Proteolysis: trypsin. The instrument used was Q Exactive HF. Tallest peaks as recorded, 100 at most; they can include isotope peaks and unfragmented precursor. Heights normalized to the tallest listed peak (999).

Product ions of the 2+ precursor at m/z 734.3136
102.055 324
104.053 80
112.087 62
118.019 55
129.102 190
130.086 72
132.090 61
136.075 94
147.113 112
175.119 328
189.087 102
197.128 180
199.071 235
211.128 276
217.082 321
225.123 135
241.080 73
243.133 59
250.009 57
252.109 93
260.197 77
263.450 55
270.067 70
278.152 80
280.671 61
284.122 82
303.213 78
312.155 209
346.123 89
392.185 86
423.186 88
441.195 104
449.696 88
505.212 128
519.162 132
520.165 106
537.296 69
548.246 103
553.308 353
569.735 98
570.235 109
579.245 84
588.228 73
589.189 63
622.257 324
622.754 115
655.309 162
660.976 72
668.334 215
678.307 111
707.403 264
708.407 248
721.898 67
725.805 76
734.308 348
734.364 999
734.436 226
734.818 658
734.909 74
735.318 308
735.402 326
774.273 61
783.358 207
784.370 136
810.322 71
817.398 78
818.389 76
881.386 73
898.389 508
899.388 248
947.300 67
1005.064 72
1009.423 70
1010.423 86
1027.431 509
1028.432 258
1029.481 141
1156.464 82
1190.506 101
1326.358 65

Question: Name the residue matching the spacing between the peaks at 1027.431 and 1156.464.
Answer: For a gap of 129.033, the match is glutamate (E), with residue mass 129.043.

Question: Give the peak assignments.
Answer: 175.119 -> y1 +R, 303.213 -> y2 +K, 553.308 -> y4 +SY, 668.334 -> y5 +D, 783.358 -> y6 +D, 392.185 -> y6(2+), 898.389 -> y7 +D, 449.696 -> y7(2+), 1027.431 -> y8 +E, 1156.464 -> y9 +E, 622.257 -> y10(2+) +S, 225.123 -> b2 +[Gln->pyro-Glu]-QL, 312.155 -> b3 +S, 441.195 -> b4 +E, 570.235 -> b5 +E, 1009.423 -> y8-H2O, 505.212 -> y8-H2O(2+), 569.735 -> y9-H2O(2+), 423.186 -> b4-H2O, 197.128 -> a2, 725.805 -> precursor-NH3(2+), 734.308 -> precursor(2+), 189.087 -> internal-SE-CO, 199.071 -> internal-SE-H2O, 217.082 -> internal-SE, 346.123 -> internal-SEE, 102.055 -> immonium E, 112.087 -> immonium R-NH3, 136.075 -> immonium Y, 622.754 -> y10(2+) isotope, 899.388 -> y7 isotope, 1010.423 -> y8-H2O isotope, 1028.432 -> y8 isotope

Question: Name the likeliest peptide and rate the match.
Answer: [Gln->pyro-Glu]-QLSEEDDDSYKR
Confidence: very high, 99%